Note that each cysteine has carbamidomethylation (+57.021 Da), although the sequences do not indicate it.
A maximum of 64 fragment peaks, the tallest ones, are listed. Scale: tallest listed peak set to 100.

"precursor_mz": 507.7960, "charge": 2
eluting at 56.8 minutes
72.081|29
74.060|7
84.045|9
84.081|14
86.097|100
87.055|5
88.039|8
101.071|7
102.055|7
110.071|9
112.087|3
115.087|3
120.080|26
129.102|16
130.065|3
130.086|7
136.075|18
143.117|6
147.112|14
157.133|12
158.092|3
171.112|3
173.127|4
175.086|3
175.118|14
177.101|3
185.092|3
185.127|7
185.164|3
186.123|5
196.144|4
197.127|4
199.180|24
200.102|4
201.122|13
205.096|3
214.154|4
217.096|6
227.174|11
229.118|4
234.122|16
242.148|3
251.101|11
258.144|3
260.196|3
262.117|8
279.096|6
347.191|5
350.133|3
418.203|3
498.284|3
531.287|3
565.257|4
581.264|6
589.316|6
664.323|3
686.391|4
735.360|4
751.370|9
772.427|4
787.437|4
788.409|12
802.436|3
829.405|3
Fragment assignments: 147.112 is y1; 347.191 is y3; 589.316 is y5; 788.409 is y7; 227.174 is b2; 129.102 is y1-H2O; 130.086 is y1-NH3; 258.144 is y2-H2O; 199.180 is a2; 84.045 is E-H2O immonium; 84.081 is K-NH3 immonium; 86.097 is L/I immonium; 101.071 is Q immonium; 102.055 is E immonium
Likeliest peptide: LLAQLEAEK - very strong
Chemical formula: C45H79N11O15
Matched intensity: 43%
Bonds covered: 4 of 8
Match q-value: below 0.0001
Residues the ladder does not order: A3-Q4, L5-E6, A7-E8

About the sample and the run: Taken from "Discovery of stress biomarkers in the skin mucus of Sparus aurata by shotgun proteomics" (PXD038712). This sample is of Sparus aurata origin. The sample: material: skin mucus; treatment: repeated net-handling. The protease used was trypsin. Recorded on Q Exactive.